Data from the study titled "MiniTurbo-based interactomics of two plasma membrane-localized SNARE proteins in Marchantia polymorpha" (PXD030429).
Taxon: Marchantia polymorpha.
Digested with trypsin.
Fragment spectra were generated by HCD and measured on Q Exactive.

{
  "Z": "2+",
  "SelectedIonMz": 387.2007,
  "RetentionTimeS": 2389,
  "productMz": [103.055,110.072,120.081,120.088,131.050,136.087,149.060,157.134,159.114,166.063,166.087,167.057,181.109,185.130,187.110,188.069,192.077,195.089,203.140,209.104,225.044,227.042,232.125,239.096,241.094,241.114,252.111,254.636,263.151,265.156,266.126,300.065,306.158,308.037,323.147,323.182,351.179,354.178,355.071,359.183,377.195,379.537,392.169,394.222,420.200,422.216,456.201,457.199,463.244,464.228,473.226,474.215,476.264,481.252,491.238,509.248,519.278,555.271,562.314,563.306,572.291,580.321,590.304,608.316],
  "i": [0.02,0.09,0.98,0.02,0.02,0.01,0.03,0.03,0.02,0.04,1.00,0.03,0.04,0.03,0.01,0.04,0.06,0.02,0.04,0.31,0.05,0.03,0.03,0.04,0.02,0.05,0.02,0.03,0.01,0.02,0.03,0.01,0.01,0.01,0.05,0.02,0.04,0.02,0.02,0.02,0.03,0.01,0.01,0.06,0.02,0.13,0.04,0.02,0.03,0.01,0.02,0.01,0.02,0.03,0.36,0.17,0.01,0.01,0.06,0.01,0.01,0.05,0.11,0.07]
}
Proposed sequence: AHGGVSVF
Match confidence: 99%
Mods: none
Calculated mass: 772.3868 Da
Share of listed intensity explained: 77%
Backbone bonds with an ion: 6 of 7
Species: Marchantia polymorpha
Cleavage: one end was not made by the enzyme
Order not fixed by the main ion series: A1-H2
Peak annotations:
y1: 166.087
imm(F): 120.081
b6-H2O: 491.238
b2: 209.104
b6: 509.248
b5: 422.216
b7-H2O: 590.304
imm(H): 110.072
b7: 608.316
a5: 394.222
b4: 323.147
a7: 580.321
HGGV internal: 351.179
a2: 181.109
b3: 266.126
a6: 481.252
VS-CO internal: 159.114
HGG internal: 252.111
HG internal: 195.089
y2: 265.156
VS internal: 187.110